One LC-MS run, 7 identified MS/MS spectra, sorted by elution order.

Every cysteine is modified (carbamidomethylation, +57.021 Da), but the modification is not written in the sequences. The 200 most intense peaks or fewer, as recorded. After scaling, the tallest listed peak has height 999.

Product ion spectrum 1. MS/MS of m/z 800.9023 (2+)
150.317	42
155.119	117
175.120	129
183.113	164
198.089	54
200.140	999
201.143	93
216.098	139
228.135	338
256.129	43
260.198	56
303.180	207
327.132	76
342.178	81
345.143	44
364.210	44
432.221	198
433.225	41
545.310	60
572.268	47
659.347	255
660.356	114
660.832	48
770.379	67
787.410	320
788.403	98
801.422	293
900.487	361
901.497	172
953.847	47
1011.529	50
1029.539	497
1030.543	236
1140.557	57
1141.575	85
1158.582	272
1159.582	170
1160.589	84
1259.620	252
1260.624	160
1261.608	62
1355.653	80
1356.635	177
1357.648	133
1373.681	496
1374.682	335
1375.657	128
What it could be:
- NINTEELQNLEQR [secure]
Elemental formula: C65H109N21O26; Calculated monoisotopic mass: 1599.7853 Da; Bonds covered: 11 of 12; Observed mass: 1599.790 Da
Labelled peaks: {"175.120": "y1+", "198.089": "internal NT-H2O", "200.140": "a2+", "201.143": "a2+ isotope", "216.098": "internal NT", "228.135": "b2+", "303.180": "y2+", "327.132": "internal NTE-H2O", "342.178": "b3+", "345.143": "internal NTE", "432.221": "y3+", "433.225": "y3+ isotope", "545.310": "y4+", "572.268": "b5+", "659.347": "y5+", "660.356": "y5+ isotope", "770.379": "y6-NH3+", "787.410": "y6+", "900.487": "y7+", "901.497": "y7+ isotope", "1011.529": "y8-H2O+", "1029.539": "y8+", "1030.543": "y8+ isotope", "1140.557": "y9-H2O+", "1158.582": "y9+", "1159.582": "y9+ isotope", "1160.589": "y9+ 2nd isotope", "1259.620": "y10+", "1260.624": "y10+ isotope", "1355.653": "y11-H2O+", "1356.635": "y11-NH3+", "1357.648": "y11-NH3+ isotope", "1373.681": "y11+", "1374.682": "y11+ isotope"}

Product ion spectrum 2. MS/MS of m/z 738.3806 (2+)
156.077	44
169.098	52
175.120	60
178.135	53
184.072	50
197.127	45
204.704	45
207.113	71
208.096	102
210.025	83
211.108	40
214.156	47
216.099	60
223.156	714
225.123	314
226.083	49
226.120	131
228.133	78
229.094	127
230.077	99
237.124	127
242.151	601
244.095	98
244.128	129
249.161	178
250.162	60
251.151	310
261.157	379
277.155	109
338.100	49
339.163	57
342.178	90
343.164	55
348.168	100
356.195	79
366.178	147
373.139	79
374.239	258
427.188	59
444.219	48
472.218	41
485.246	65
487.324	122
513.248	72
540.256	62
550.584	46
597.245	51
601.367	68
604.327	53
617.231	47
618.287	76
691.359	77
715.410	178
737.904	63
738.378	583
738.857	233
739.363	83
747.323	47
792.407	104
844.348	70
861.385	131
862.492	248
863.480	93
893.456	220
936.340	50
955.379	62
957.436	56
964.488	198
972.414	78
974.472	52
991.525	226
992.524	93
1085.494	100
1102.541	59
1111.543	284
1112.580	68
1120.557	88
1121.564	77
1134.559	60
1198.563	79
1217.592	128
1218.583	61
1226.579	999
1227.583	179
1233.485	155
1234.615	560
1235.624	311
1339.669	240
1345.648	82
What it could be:
- LQNEEFNNILNK [secure]
Elemental formula: C64H102N18O22; Calculated monoisotopic mass: 1474.7416 Da; Bonds covered: 9 of 11; Observed mass: 1474.747 Da
Labelled peaks: {"214.156": "a2+", "225.123": "b2-NH3+", "242.151": "b2+", "244.128": "y2-NH3+", "261.157": "y2+", "339.163": "b3-NH3+", "342.178": "internal NNI", "356.195": "b3+", "373.139": "internal NEE", "374.239": "y3+", "487.324": "y4+", "597.245": "b5-NH3+", "601.367": "y5+", "715.410": "y6+", "738.378": "prec++", "862.492": "y7+", "972.414": "b8-NH3+", "991.525": "y8+", "992.524": "y8+ isotope", "1085.494": "b9-NH3+", "1102.541": "y9-H2O+", "1120.557": "y9+", "1121.564": "y9+ isotope", "1198.563": "b10-NH3+", "1217.592": "y10-NH3+", "1234.615": "y10+", "1235.624": "y10+ isotope", "1345.648": "y11-NH3+"}

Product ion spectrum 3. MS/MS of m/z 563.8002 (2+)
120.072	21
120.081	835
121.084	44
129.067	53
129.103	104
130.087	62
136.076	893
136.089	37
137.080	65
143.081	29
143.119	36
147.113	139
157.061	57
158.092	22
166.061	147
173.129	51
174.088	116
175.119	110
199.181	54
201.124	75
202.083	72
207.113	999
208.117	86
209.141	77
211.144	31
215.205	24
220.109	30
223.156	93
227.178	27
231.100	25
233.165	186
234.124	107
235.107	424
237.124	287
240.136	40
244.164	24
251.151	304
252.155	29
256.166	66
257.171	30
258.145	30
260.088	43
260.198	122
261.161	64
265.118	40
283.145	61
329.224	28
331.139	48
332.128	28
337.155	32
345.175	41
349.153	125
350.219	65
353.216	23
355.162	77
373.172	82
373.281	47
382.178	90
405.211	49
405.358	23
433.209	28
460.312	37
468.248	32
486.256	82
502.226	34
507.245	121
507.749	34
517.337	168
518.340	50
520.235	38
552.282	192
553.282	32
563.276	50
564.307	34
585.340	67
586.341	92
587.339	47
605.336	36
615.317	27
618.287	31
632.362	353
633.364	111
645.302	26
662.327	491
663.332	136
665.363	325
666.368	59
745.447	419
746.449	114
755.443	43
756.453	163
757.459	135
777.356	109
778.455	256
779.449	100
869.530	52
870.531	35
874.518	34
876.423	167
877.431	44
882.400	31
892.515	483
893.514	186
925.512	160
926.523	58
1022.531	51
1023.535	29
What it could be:
- NSFLLFTER [secure]
Elemental formula: C52H79N13O15; Calculated monoisotopic mass: 1125.5819 Da; Bonds covered: 6 of 8; Observed mass: 1125.586 Da
Labelled peaks: {"120.081": "imm F", "121.084": "imm F isotope", "158.092": "y1-NH3+", "174.088": "a2+", "175.119": "y1+", "202.083": "b2+", "331.139": "b3-H2O+", "332.128": "b3-NH3+", "349.153": "b3+", "405.211": "y3+", "552.282": "y4+", "553.282": "y4+ isotope", "665.363": "y5+", "666.368": "y5+ isotope", "778.455": "y6+", "925.512": "y7+", "926.523": "y7+ isotope"}
Likely interfering peptide: LHVDPENFR (2+), giving b2+ 251.151, b3+ 350.219, y5+ 662.327, y6+ 777.356, y7+ 876.423

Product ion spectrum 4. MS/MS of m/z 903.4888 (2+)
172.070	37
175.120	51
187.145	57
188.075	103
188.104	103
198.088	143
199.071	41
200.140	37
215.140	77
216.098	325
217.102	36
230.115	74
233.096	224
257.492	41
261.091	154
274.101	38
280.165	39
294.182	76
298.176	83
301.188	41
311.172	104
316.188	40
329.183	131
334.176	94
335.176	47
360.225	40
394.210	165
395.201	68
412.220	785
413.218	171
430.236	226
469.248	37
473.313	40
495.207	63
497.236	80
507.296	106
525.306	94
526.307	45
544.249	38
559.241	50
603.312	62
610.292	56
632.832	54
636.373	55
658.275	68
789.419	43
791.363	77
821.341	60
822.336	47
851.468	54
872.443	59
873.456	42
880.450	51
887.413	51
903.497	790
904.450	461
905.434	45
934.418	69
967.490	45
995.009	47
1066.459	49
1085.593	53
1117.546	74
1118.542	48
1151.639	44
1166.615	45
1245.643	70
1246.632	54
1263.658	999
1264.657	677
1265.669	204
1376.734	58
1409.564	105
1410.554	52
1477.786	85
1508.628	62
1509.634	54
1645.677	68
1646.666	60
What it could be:
- NTLTIPSIDNTYINVK [secure]
Elemental formula: C80H132N20O27; Calculated monoisotopic mass: 1804.9571 Da; Bonds covered: 9 of 15; Observed mass: 1804.963 Da
Labelled peaks: {"187.145": "internal TL-CO", "188.104": "a2+", "198.088": "b2-H2O+", "199.071": "b2-NH3+", "215.140": "internal TL", "216.098": "b2+", "217.102": "b2+ isotope", "280.165": "internal IPS-H2O", "298.176": "internal IPS", "301.188": "a3+", "311.172": "b3-H2O+", "316.188": "internal TLT", "329.183": "b3+", "360.225": "y3+", "412.220": "b4-H2O+", "430.236": "b4+", "473.313": "y4+", "525.306": "b5-H2O+", "526.307": "b5-H2O+ isotope", "636.373": "y5+", "851.468": "y7+", "1166.615": "y10+", "1245.643": "y11-H2O+", "1263.658": "y11+", "1264.657": "y11+ isotope", "1265.669": "y11+ 2nd isotope", "1376.734": "y12+", "1477.786": "y13+"}
Likely interfering peptide: MEEDTNVFVHVDNDMLYYCGMK (3+), giving b2+ 261.091, y3+ 335.176, y4+ 495.207, y5+ 658.275, y7+ 934.418, y11+ 1409.564, y12+ 1508.628, b14+ 1645.677

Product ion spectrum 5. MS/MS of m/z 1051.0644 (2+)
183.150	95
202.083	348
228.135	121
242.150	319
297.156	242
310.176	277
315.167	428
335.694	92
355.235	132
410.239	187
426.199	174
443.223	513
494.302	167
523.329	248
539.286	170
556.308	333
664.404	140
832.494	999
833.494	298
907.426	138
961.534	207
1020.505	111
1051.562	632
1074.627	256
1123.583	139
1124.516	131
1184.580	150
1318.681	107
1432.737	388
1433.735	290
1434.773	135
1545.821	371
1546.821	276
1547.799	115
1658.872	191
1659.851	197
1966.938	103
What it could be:
- NSLQIIDNELEPAGLAIYK [secure]
Elemental formula: C94H153N23O31; Calculated monoisotopic mass: 2100.1103 Da; Bonds covered: 11 of 18; Observed mass: 2100.114 Da
Labelled peaks: {"202.083": "b2+", "242.150": "internal LQ", "297.156": "b3-H2O+", "310.176": "y2+", "315.167": "b3+", "355.235": "internal LQI", "410.239": "internal PAGLA", "426.199": "b4-NH3+", "443.223": "b4+", "494.302": "y4+", "539.286": "b5-NH3+", "556.308": "b5+", "664.404": "y6+", "832.494": "y8+", "833.494": "y8+ isotope", "961.534": "y9+", "1074.627": "y10+", "1432.737": "y13+", "1433.735": "y13+ isotope", "1545.821": "y14+", "1546.821": "y14+ isotope"}

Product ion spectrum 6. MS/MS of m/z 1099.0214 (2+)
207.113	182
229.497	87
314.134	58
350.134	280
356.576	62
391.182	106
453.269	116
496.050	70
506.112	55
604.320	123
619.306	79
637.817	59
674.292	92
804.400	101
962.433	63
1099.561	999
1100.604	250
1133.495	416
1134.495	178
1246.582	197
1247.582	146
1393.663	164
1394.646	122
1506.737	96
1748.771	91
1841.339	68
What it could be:
- SFDVGANLFIGNLDDEVDEK [probable]
Elemental formula: C96H145N23O36; Calculated monoisotopic mass: 2196.0223 Da; Bonds covered: 7 of 19; Observed mass: 2196.028 Da
Labelled peaks: {"207.113": "a2+", "350.134": "b3+", "391.182": "y3+", "804.400": "b8+", "962.433": "y8+", "1133.495": "y10+", "1134.495": "y10+ isotope", "1246.582": "y11+", "1247.582": "y11+ isotope", "1393.663": "y12+", "1506.737": "y13+"}

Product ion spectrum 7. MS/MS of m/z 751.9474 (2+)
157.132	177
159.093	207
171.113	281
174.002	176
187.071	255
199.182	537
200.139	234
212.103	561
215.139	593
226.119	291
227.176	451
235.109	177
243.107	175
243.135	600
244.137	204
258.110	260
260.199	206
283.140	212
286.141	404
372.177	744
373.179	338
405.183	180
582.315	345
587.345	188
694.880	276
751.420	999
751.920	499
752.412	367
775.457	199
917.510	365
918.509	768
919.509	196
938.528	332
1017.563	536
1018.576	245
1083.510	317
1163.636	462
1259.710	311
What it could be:
- LLLPQYSSLDILK [probable]
Elemental formula: C71H119N15O20; Calculated monoisotopic mass: 1501.8756 Da; Bonds covered: 5 of 12; Observed mass: 1501.880 Da
Labelled peaks: {"199.182": "a2+", "227.176": "b2+", "260.199": "y2+", "582.315": "y10++", "775.457": "y7+", "938.528": "y8+", "1163.636": "y10+", "1259.710": "y11-NH3+"}

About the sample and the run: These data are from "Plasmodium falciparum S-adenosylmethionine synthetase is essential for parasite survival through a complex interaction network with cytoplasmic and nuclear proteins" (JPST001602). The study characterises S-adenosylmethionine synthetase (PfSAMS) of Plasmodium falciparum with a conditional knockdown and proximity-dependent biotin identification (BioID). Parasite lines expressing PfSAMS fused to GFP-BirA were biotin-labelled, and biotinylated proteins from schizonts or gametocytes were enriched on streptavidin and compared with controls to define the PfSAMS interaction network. The protease used was trypsin. Dissociation method: HCD.